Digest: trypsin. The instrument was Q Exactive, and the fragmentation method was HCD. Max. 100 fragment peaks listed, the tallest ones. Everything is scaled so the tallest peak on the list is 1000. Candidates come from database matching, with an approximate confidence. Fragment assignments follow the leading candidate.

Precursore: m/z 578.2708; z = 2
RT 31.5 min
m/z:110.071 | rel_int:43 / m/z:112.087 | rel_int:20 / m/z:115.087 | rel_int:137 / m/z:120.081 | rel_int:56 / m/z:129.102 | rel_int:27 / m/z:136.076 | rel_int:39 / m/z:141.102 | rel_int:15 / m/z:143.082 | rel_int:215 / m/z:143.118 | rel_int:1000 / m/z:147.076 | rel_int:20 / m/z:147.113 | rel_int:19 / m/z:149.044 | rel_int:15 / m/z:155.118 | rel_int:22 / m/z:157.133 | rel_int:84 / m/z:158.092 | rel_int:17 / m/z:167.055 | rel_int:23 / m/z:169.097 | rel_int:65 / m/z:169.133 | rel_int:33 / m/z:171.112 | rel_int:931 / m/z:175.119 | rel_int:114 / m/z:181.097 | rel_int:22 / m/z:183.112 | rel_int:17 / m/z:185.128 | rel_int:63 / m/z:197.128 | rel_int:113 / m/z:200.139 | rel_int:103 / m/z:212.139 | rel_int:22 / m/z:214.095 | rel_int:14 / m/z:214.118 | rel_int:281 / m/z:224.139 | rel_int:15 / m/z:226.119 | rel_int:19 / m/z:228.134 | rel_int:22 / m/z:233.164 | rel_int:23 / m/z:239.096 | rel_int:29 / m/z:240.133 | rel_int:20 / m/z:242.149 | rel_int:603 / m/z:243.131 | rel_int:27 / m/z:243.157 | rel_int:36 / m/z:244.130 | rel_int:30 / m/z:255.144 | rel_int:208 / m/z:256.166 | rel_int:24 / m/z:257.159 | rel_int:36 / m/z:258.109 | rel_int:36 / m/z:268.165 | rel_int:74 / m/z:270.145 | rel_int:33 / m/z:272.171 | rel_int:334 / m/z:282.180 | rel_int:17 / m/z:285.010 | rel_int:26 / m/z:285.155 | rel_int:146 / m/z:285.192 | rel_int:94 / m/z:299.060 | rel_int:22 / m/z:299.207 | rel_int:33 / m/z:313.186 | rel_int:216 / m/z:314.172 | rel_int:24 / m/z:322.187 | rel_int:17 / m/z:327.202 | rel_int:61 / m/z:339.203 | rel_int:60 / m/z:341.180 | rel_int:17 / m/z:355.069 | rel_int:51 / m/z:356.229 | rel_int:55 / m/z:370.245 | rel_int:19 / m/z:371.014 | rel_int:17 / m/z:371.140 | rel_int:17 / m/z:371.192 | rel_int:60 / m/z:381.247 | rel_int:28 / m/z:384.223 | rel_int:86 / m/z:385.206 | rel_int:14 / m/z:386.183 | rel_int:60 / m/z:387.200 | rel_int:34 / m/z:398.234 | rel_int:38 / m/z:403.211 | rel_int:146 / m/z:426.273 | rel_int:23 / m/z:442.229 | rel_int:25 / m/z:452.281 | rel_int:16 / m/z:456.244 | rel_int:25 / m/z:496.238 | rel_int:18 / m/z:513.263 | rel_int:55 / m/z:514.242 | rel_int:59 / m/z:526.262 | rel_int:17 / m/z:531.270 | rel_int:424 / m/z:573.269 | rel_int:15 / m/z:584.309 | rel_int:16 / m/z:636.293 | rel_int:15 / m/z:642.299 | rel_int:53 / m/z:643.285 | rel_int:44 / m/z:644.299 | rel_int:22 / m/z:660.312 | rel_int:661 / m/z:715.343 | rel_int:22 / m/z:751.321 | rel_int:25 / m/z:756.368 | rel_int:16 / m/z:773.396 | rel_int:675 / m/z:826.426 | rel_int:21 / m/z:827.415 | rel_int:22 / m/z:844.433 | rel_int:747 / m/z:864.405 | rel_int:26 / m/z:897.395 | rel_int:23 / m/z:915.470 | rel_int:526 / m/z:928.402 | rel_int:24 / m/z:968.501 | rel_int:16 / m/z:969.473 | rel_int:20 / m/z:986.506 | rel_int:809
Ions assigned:
- 120.081: Imm-F
- 129.102: y1-H2O
- 147.113: y1
- 200.139: a2
- 228.134: b2
- 244.130: y2-H2O
- 456.244: b4
- 496.238: y4
- 636.293: y6-CH4SO
- 642.299: b6-H2O
- 751.321: y7-CH4SO
- 864.405: y8-CH4SO
- 928.402: y8
What it could be:
#1 NIIDM(ox)GFSDK, 90%
Modifications: oxidation on M5; Formula: C49H78N12O18S; Monoisotopic mass: 1154.5278 Da; Error: -0.6 ppm; Matched intensity: 4%; Bond coverage: 4 of 9; Observed mass: 1154.527 Da; Order not shown by the fragments: N1-I2, I3-D4, M5-G6, F7-D9